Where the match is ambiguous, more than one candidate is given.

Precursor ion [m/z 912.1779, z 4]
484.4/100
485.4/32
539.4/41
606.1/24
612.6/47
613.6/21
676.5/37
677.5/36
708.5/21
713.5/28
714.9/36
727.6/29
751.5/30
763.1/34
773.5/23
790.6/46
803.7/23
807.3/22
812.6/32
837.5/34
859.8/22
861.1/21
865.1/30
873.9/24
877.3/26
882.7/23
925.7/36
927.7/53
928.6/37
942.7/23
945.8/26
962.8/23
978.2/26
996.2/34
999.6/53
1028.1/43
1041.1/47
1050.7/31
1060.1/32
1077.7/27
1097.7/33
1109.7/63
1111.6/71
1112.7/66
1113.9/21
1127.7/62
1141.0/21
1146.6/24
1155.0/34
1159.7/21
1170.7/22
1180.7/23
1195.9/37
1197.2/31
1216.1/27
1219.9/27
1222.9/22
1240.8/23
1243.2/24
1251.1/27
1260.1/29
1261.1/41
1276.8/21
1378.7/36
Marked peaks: 539.4 (y4), 676.5 (y5), 790.6 (y6), 927.7 (y7), 1111.6 (y9), 1240.8 (y10), 763.1 (y12++), 812.6 (y13++), 1195.9 (y20++), 484.4 (b4), 612.6 (b5), 999.6 (b8), 1127.7 (b9), 714.9 (b12++), 882.7 (b15++), 962.8 (b16++), 773.5 (y6-NH3), 708.5 (b18+++ or b6-H2O), 1109.7 (y18++ or b9-H2O), 485.4 (b4 isotope), 613.6 (b5 isotope), 928.6 (y7 isotope)
Best candidate: LRVDKNSWQEGDTYAC[+57.0215]VVM[+15.9949]HEALHNHYTQK - 0.98
Chemical formula: C157H237N47O50S2
Calculated mass: 3644.6889 Da
Explained intensity: 43%
Bonds covered: 16 of 29
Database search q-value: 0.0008
Measured neutral mass: 3644.682 Da

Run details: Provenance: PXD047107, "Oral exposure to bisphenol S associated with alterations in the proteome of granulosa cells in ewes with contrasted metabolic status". Sample source (organism): Ovis aries. The sample: strain: Ile-de-France; material: granulosa cells from preovulatory follicles; fraction: gel band 2. Digested with trypsin. Instrument = LTQ Orbitrap Velos. Fragment masses are of low resolution, good to about 0.5 m/z.